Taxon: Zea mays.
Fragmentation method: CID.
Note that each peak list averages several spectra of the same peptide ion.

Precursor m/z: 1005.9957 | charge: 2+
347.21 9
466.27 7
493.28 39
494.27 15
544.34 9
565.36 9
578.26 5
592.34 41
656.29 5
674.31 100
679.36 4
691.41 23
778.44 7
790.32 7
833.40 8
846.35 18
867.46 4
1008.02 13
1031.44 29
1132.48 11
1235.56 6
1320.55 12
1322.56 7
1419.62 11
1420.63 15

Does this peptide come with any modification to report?
No modifications to list.

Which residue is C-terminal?
Lysine [K].

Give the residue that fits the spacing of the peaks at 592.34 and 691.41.
The two peaks differ by 99.07; this matches valine (V), residue mass 99.07.

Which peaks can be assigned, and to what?
674.31 = y6, 846.35 = y8 +GD, 1031.44 = y10 +GQ, 1132.48 = y11 +T, 1320.55 = y13 +ST, 1419.62 = y14 +V, 493.28 = b4, 592.34 = b5 +V, 691.41 = b6 +V, 778.44 = b7 +S, 656.29 = y6-H2O, 494.27 = b4 13C, 1420.63 = y14 13C

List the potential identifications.
1) FVVFVVSTTGQGDPPDSMK [99%]